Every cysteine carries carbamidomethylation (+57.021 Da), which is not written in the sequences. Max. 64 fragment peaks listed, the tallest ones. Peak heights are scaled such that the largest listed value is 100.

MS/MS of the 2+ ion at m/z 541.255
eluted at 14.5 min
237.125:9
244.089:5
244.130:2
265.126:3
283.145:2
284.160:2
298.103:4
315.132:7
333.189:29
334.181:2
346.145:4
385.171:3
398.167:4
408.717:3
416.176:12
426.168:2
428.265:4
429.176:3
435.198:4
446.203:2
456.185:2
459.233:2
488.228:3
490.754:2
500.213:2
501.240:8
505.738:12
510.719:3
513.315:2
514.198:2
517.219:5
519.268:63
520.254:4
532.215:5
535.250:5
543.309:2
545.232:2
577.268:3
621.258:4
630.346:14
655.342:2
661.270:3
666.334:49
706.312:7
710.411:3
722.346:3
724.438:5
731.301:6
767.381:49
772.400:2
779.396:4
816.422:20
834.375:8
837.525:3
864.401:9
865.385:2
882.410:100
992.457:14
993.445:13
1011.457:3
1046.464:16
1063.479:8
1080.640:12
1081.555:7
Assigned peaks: 333.189 is y3 +ASR; 519.268 is y4 +W; 666.334 is y5 +F; 767.381 is y6 +T; 882.410 is y7 +D; 505.738 is y8(2+) +Q; 315.132 is b3 +AQD; 416.176 is b4 +T; 864.401 is y7-18; 865.385 is y7-17; 992.457 is y8-18; 993.445 is y8-17; 298.103 is b3-17; 398.167 is b4-18; 545.232 is b5-18
Sequence: AQDTFWASR
Conf.: 0.99
Chemical formula: C48H68N14O15; Matched intensity: 61%; Backbone bonds with an ion: 6 of 8; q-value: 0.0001; Protein match: CMP/dCMP deaminase zinc-binding (Amuc_0340, B2UMX3); Position in protein: 59-67; Order not fixed by the main ion series: A7-R9

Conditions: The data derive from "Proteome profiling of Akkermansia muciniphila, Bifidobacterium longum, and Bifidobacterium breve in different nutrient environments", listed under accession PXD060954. Sampled organism(s): Akkermansia muciniphila ATCC BAA-835. Sample conditions: strain: ATCC BAA-835; treatment: monoculture; medium: BHI base medium; material: cell pellet; time: 24 h. The peptides result from digestion with trypsin. The instrument was timsTOF Pro.